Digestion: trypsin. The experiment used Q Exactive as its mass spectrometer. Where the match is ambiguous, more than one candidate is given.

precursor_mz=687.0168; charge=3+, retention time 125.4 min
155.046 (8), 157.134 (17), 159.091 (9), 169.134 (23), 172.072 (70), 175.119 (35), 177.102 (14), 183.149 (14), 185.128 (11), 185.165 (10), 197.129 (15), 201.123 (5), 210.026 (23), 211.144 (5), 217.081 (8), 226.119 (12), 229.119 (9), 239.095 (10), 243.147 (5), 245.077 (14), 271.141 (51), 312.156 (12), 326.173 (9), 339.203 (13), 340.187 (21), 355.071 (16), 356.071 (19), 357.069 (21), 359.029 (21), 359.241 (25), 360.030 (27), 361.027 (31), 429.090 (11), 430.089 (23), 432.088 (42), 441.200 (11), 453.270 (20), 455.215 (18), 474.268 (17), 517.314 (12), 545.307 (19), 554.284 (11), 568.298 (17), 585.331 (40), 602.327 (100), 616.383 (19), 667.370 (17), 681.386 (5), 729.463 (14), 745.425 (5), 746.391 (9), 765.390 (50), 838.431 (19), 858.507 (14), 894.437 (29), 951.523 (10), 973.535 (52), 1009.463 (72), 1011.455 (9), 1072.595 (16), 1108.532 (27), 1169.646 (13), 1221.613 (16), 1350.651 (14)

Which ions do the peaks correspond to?
175.119 y1 +R, 359.241 y3 +AL, 474.268 y4 +D, 545.307 y5 +A, 602.327 y6 +G, 765.390 y7 +Y, 894.437 y8 +E, 1009.463 y9 +D, 1108.532 y10 +V, 1221.613 y11 +L, 1350.651 y12 +E, 172.072 b2 +GN, 271.141 b3 +V, 838.431 b8, 951.523 b9 +L, 155.046 b2-NH3, 243.147 a3, 157.134 internal-AL-CO, 183.149 internal-PI-CO, 185.128 internal-AL, 201.123 internal-ID-CO, 211.144 internal-PI, 217.081 internal-DE-CO, 229.119 internal-ID, 245.077 internal-DE, 326.173 internal-IDP, 340.187 internal-PIE, 453.270 internal-PIEL, 455.215 internal-DPIE, 667.370 internal-PIELVD

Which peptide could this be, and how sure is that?
GNVIDPIELVDEYGADALR (prob. 0.99)

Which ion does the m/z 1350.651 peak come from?
The peak at m/z 1350.651 is the ion y12, which here means the last 12 residues (ELVDEYGADALR), charge 1+.

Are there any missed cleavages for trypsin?
None were missed.

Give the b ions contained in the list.
b2, b3, b8 and b9.

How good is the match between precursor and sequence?
Error +0.8 ppm vs. calculated m/z 687.0163.